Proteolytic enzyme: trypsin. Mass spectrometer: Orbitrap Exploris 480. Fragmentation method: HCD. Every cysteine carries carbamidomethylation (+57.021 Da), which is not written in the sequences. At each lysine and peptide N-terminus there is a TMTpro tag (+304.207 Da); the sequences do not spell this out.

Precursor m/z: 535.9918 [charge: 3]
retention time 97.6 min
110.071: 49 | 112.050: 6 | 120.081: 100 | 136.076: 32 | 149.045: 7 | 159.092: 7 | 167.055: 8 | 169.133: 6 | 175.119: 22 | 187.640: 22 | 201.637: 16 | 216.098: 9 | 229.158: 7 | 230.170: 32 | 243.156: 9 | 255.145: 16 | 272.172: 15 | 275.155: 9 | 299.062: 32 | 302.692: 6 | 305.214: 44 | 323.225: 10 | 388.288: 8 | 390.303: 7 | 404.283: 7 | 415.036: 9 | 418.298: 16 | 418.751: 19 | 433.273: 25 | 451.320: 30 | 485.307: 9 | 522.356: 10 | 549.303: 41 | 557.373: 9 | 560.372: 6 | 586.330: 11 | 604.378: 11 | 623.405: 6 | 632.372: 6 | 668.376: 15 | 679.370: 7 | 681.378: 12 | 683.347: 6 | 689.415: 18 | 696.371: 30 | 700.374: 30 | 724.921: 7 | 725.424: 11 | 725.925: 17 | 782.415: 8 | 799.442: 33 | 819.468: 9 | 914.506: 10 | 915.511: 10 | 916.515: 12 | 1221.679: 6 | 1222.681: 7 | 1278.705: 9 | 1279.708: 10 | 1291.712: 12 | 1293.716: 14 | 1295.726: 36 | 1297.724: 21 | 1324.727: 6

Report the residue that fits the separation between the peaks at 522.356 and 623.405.
The gap comes to 101.049. The residue that fits is threonine (T), residue mass 101.048.

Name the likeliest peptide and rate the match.
LRFDFTAK (confidence 98%)

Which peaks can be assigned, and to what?
120.081 = immonium F, 305.214 = cleaved tag, 390.303 = a1, 418.298 = b1, 418.751 = b4^2, 451.320 = y1, 522.356 = y2, 557.373 = b2-NH3, 586.330 = y7-NH3^2, 623.405 = y3, 819.468 = b4-NH3